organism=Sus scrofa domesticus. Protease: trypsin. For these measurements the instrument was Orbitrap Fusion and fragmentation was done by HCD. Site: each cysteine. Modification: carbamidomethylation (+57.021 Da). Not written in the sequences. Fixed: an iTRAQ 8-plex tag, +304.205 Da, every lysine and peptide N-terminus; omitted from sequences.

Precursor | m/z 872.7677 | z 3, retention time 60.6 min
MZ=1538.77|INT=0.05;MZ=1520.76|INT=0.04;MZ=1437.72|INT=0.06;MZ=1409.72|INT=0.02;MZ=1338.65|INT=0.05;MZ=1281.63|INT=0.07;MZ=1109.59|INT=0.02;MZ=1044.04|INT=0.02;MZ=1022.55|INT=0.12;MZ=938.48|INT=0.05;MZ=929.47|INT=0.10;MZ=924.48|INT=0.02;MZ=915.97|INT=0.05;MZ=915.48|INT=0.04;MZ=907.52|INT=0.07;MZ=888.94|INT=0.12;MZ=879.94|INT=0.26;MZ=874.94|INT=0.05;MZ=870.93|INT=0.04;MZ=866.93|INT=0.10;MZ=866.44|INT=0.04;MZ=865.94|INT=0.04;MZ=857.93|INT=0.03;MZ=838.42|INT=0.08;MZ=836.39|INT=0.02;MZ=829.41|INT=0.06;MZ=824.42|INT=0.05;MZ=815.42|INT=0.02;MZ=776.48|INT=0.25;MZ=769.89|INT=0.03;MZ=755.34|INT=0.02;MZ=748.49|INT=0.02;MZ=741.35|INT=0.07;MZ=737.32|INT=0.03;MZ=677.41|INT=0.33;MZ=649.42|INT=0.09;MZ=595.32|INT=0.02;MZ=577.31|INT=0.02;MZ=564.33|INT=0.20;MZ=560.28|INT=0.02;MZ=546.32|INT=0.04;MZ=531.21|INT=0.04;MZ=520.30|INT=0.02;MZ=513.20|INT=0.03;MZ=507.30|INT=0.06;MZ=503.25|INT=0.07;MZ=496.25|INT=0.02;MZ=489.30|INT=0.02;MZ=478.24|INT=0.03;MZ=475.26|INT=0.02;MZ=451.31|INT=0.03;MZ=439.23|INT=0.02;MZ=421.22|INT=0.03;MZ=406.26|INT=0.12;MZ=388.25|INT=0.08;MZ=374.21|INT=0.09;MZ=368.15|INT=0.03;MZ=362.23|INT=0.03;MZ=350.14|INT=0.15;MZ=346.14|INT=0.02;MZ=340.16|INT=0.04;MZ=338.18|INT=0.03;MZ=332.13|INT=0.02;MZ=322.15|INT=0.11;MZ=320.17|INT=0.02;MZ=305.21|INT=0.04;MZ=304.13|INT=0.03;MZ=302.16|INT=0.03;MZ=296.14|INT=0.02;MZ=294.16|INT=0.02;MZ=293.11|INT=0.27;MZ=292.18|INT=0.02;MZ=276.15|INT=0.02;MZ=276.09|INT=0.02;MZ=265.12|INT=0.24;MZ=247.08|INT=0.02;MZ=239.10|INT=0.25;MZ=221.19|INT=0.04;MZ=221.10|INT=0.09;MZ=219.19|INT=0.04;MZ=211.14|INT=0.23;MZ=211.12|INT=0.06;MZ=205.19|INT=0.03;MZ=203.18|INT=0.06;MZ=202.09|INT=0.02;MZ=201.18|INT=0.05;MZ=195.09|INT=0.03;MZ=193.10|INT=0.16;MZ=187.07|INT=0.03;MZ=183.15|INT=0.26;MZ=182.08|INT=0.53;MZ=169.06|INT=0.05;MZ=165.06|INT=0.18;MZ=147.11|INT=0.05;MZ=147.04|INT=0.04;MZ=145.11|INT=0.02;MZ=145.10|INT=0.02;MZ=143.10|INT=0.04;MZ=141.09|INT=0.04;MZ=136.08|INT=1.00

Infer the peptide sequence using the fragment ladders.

The uncharged mass of the precursor at m/z 872.7677 (3+) is 2615.281 Da.

From a start of water plus a proton (19.018), the y ions read from the C-terminal end:
y1 182.08: +163.06 = Y
y2 239.10: +57.02 = G
y3 368.15: +129.05 = E
y4 531.21: +163.06 = Y
y6 741.35: +210.14 = perhaps L/I + P (order unknown)
Spacing between the final y ion and MH+: 1874.94 = an unassigned stretch

Starting from a proton (1.007), the b series reads from the N-terminus:
b1 406.26: +405.25 = T with the terminal +304.21
b2 507.30: +101.04 = T
b3 564.33: +57.03 = G
b4 677.41: +113.08 = L/I
b5 776.48: +99.07 = V
b6 907.52: +131.04 = M
b7 1022.55: +115.03 = D
b8 1109.59: +87.04 = S
b10 1281.63: +172.04 = perhaps D + G (order unknown)
b11 1338.65: +57.02 = G
b12 1437.72: +99.07 = V
b13 1538.77: +101.05 = T

The complement of y 741.35 lies 337.18 from b 1538.77: an unassigned stretch

What the steps support is TTGLVMDS[172.04]GVT[337.18][210.14]YEGY; they leave the rest open. L is written for L/I.

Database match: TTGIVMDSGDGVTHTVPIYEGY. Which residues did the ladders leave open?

GD accounts for the 172.04 gap (calc. 172.048).
HTV accounts for the 337.18 gap (calc. 337.175).
PI accounts for the 210.14 gap (calc. 210.137).
Peptide mass: 2615.273 Da (calculated).

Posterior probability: 0.99
Peak assignments: immonium Y at 136.08, int(EG-H2O) at 169.06, y1 at 182.08, int(PI-CO) at 183.15, int(EG) at 187.07, int(PI) at 211.14, y2 at 239.10, int(MD) at 247.08, int(YE-CO) at 265.12, int(YE) at 293.11, int(VTH-H2O) at 320.17, int(THT-H2O) at 322.15, int(VTH) at 338.18, int(THT) at 340.16, int(VMD) at 346.14, y3-H2O at 350.14, y3 at 368.15, int(PIY) at 374.21, b1 at 406.26, b2-H2O at 489.30, int(PIYE) at 503.25, b2 at 507.30, y4-H2O at 513.20, y4 at 531.21, b3-H2O at 546.32, int(PIYEG) at 560.28, b3 at 564.33, a4 at 649.42, b4 at 677.41, y6 at 741.35, a5 at 748.49, b5 at 776.48, b14-H2O++ at 829.41, b14++ at 838.42, b15-H2O++ at 879.94, b15++ at 888.94, b6 at 907.52, b16-H2O++ at 929.47, b16++ at 938.48, b7 at 1022.55, b8 at 1109.59, b10 at 1281.63, b11 at 1338.65, a12 at 1409.72, b12 at 1437.72, b13-H2O at 1520.76, b13 at 1538.77